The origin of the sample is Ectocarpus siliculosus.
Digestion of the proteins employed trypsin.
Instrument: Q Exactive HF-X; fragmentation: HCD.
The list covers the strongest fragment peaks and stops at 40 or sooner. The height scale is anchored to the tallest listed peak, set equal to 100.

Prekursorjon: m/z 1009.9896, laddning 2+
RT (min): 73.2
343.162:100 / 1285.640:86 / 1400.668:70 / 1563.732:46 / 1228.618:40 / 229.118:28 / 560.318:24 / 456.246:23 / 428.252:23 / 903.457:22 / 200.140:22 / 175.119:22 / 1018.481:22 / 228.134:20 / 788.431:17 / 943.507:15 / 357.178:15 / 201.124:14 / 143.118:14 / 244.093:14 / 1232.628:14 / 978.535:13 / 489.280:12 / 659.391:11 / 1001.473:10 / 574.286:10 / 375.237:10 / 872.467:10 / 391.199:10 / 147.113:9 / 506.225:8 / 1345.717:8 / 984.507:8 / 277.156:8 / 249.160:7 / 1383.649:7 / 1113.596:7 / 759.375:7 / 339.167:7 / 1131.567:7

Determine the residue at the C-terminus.
R, arginine.

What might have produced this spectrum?
- VENLYDGPLDDEVANSIR [near certain, 99%]

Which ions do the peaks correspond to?
175.119 = y1 | 200.140 = int. NL-CO | 201.124 = a2 | 228.134 = int. NL | 229.118 = b2 | 244.093 = int. EN | 249.160 = int. LY-CO | 277.156 = int. LY | 339.167 = int. ENL-H2O | 343.162 = b3 | 357.178 = int. ENL | 375.237 = y3 | 391.199 = int. NLY | 428.252 = a4 | 456.246 = b4 | 489.280 = y4 | 506.225 = int. NLYD | 560.318 = y5 | 659.391 = y6 | 788.431 = y7 | 903.457 = y8 | 1001.473 = precursor-NH3^2 | 1018.481 = y9 | 1131.567 = y10 | 1228.618 = y11 | 1285.640 = y12 | 1383.649 = y13-NH3 | 1400.668 = y13 | 1563.732 = y14

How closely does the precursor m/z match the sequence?
Since the calculated m/z is 1009.9869, the error works out to +2.7 ppm.

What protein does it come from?
EF2, translation elongation factor 2 (EF2, D7FZQ6), residues 390 to 407.

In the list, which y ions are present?
y1, y3, y4, y5, y6, y7, y8, y9, y10, y11, y12, y13 and y14.

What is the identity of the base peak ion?
Identity of m/z 343.162: b3 - the first 3 residues (VEN), charge 1+.